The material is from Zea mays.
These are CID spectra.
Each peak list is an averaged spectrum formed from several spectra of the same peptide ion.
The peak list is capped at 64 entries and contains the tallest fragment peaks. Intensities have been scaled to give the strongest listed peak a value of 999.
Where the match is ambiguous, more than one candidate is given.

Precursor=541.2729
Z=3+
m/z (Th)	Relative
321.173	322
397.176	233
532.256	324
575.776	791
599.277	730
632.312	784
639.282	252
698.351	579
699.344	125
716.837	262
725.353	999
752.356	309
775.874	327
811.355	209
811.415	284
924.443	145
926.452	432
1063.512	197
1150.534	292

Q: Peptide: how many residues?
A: Number of residues: 14.

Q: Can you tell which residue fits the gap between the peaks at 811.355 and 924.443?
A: Gap 113.088: leucine or isoleucine (L/I), residue mass 113.084.

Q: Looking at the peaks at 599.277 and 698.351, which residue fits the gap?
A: Delta = 99.074; match: valine (V) (residue mass 99.068).

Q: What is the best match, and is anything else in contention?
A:
#1 ATWLSHDIVMFSSK | 99%

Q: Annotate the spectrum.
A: 321.173 = y3, 397.176 = b7-H2O++, 532.256 = y9++, 575.776 = y10++, 599.277 = y5, 632.312 = y11++, 698.351 = y6, 699.344 = y6 M+1, 716.837 = y12-NH3++, 725.353 = y12++, 775.874 = y13++, 811.355 = b7, 811.415 = y7, 924.443 = b8, 926.452 = y8, 1063.512 = y9, 1150.534 = y10

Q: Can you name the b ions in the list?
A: b7 and b8.

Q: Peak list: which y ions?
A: y3, y5, y6, y7, y8, y9, y10, y11, y12 and y13.